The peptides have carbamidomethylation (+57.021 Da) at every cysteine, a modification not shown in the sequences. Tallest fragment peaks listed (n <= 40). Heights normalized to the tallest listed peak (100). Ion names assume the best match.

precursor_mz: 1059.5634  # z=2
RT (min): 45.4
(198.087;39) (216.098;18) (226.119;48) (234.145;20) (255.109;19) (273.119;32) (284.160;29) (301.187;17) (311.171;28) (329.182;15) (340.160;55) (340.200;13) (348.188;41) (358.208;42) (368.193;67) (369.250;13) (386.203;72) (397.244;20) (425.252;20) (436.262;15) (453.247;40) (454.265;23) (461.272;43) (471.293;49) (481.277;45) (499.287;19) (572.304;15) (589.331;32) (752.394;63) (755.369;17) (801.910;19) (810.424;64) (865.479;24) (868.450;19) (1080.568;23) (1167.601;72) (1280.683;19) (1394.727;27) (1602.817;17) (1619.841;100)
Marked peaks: 198.087 = b3-H2O, 216.098 = b3, 226.119 = PQ internal, 234.145 = y2, 301.187 = a4, 311.171 = b4-H2O, 329.182 = b4, 340.160 = PQN internal, 348.188 = y3, 358.208 = a5, 368.193 = b5-H2O, 386.203 = b5, 453.247 = LPQN internal, 461.272 = y4, 471.293 = a6, 481.277 = b6-H2O, 499.287 = b6, 572.304 = y5-NH3, 589.331 = y5, 752.394 = y6, 801.910 = y14-NH3²⁺, 810.424 = y14²⁺, 865.479 = y7, 1080.568 = y9, 1167.601 = y10, 1280.683 = y11, 1394.727 = y12, 1602.817 = y14-NH3, 1619.841 = y14
Proposed peptide: GSAIGLPQNISSQIYQLNSK (confidence 0.99)
Modified residues: none; Elemental formula: C92H152N26O31; Precursor neutral mass: 2117.112 Da

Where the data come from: Fragmentation = HCD. No biological sample was used; the peptides were synthesised.